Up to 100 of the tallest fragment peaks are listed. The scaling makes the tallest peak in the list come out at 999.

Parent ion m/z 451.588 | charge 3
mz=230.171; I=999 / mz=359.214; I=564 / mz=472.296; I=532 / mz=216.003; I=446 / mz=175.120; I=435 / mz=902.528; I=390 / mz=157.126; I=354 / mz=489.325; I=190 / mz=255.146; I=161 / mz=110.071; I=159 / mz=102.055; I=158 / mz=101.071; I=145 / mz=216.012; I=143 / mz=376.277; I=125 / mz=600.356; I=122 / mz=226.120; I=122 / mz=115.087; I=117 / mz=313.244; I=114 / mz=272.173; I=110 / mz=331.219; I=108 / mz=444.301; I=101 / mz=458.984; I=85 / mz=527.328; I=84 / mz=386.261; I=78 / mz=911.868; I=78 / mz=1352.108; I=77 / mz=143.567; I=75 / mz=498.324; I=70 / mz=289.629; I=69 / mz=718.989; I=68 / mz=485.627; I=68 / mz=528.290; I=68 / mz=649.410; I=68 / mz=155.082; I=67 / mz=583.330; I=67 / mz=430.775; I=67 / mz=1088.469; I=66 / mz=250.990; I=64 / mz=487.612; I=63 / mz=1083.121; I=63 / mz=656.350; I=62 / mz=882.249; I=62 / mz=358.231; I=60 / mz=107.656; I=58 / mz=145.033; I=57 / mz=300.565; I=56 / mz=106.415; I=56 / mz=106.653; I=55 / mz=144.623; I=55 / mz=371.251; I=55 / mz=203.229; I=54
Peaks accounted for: y1 at 175.120 | y2 at 272.173 | y4 at 528.290 | y5 at 656.350 | b1 at 359.214 | b2 at 472.296 | b3 at 600.356 | y2-NH3 at 255.146 | b3-NH3 at 583.330 | a1 at 331.219 | a2 at 444.301 | Imm-Q at 101.071 | Imm-E at 102.055 | cleaved tag at 230.171
Putative IDs: {"(+229.16)-ELQPQQQPR": "99%"}
Mods: a TMT 6/10/11-plex tag on the N-terminus
Formula: C55[13C]4H98N17[15N]O18
Calculated monoisotopic mass: 1351.7411 Da
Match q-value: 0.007
From protein: Afadin (AFDN, P55196)
Species: Homo sapiens
Precursor neutral mass: 1351.742 Da

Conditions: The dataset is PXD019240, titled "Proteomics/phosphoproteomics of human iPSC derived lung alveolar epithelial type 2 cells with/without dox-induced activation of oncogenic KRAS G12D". Species of origin: Homo sapiens. Sample details: strain: iPSC line with NKX2-1 GFP and SFTPC tdTomato reporters; material: iPSC-derived alveolar epithelial type 2 cells; genotype: doxycycline-inducible KRAS G12D in AAVS1; extract: whole proteome; tmt mix: doxycycline vs vehicle. Digestion protease: trypsin. Source instrument: Q Exactive HF-X. Peaks come from MaxQuant's processed lists, in which most multiply charged fragments are given as 1+.